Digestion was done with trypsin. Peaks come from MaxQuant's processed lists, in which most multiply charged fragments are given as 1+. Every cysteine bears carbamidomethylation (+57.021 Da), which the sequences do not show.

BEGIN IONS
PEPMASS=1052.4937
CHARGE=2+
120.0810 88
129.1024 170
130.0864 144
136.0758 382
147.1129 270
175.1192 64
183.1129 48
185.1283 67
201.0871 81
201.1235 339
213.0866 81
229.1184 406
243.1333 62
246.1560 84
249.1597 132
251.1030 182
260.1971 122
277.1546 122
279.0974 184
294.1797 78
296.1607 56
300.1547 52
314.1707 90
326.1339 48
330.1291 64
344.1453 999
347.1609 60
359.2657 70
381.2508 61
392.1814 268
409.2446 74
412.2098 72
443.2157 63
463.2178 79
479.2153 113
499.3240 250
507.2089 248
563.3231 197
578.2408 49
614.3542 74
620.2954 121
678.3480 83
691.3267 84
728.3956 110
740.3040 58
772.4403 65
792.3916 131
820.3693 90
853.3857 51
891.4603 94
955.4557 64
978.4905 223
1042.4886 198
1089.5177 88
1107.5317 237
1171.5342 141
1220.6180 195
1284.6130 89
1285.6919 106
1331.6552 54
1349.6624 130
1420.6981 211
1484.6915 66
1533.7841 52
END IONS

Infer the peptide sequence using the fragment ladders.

The precursor at m/z 1052.4937, charge 2+, has a neutral mass of 2102.973 Da.

Stepping through the y ions from the C-terminus, beginning from water plus a proton (19.018):
y1 147.1129: +128.0951 = K
y2 260.1971: +113.0842 = L/I
y3 359.2657: +99.0686 = V
y5 563.3231: +204.0574 = a gap (could be G + M(+15.99), in either order)
y6 678.3480: +115.0249 = perhaps D
y7 792.3916: +114.0436 = N
y8 955.4557: +163.0641 = Y
y9 1042.4886: +87.0329 = S
y10 1171.5342: +129.0456 = E
y11 1284.6130: +113.0788 = L/I
y13 1484.6915: +200.0785 = a gap (could be A + E, in either order)
Mass difference, last y ion to MH+: 619.29 = a stretch of undetermined residues

b-ion series, N-terminus onward, starting at 1.007 (a proton):
b2 229.1184: +228.1111 = a gap (could be D + L/I, or E + V, or M + P, in either order)
b3 344.1453: +115.0269 = D
b4 507.2089: +163.0636 = Y
b5 620.2954: +113.0865 = L/I
b6 691.3267: +71.0313 = A
b7 820.3693: +129.0426 = E

Sequence with mass gaps: <228.1111>DYLAELESYN<115.0249><204.0574>VLK. I and L are not distinguished.

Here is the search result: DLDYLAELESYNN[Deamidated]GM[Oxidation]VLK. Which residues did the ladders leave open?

- DL: calculated 228.111, observed 228.1111
- N[Deamidated]: calculated 115.027, observed 115.0249
- GM[Oxidation]: calculated 204.057, observed 204.0574
Total: 2102.972 Da calculated, 2102.973 Da from the precursor.

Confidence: 0.98
Peak assignments:
| m/z | ion |
|---|---|
| 129.1024 | y1-18 |
| 130.0864 | y1-17 |
| 136.0758 | imm(Y) |
| 147.1129 | y1 |
| 185.1283 | LA internal |
| 201.0871 | AE internal |
| 201.1235 | a2 |
| 229.1184 | b2 |
| 243.1333 | EL internal |
| 249.1597 | YL-28 internal |
| 251.1030 | SY internal |
| 260.1971 | y2 |
| 277.1546 | YL internal |
| 279.0974 | DY internal |
| 296.1607 | LAE-18 internal |
| 314.1707 | LAE internal |
| 326.1339 | b3-18 |
| 344.1453 | b3 |
| 359.2657 | y3 |
| 392.1814 | LDY internal |
| 443.2157 | AELE internal |
| 463.2178 | DYLA internal |
| 479.2153 | a4 |
| 499.3240 | y5-64 |
| 507.2089 | b4 |
| 563.3231 | y5 |
| 614.3542 | y6-64 |
| 620.2954 | b5 |
| 678.3480 | y6 |
| 691.3267 | b6 |
| 728.3956 | y7-64 |
| 792.3916 | y7 |
| 820.3693 | b7 |
| 891.4603 | y8-64 |
| 955.4557 | y8 |
| 978.4905 | y9-64 |
| 1042.4886 | y9 |
| 1107.5317 | y10-64 |
| 1171.5342 | y10 |
| 1220.6180 | y11-64 |
| 1284.6130 | y11 |
| 1349.6624 | y12-64 |
| 1420.6981 | y13-64 |
| 1484.6915 | y13 |
| 1533.7841 | y14-64 |